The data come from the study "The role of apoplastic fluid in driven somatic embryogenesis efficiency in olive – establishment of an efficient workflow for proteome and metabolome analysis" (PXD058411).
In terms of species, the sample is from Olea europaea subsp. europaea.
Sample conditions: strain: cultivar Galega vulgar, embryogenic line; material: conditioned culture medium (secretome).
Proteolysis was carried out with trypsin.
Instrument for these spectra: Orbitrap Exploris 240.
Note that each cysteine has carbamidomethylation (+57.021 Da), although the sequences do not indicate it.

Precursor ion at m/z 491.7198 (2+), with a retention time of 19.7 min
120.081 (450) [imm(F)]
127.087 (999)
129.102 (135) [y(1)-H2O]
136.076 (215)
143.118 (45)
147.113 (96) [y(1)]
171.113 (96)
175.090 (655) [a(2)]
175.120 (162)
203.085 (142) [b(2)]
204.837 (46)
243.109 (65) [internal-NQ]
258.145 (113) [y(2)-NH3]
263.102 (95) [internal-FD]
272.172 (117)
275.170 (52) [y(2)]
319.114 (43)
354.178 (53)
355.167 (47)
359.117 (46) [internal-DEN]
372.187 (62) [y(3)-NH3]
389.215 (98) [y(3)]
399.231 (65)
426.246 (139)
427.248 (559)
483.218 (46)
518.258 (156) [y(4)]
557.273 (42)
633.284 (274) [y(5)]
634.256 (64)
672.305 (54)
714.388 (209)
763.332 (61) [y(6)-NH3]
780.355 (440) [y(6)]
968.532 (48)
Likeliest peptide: AMFDENQK
Confidence in the match: 0.99
Formula: C41H63N11O15S | Calculated mass: 981.4226 Da | Precursor mass error: +2.5 ppm | Bonds covered: 6 of 7 | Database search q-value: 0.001 | Source protein: Glucan endo-1,3-beta-glucosidase, acidic-like (OLEA9_A066957, A0A8S0T8E1) | Residues: 312-319 | Species: Olea europaea | Peptide ends: one end was not made by the enzyme | Order not fixed by the main ion series: A1-M2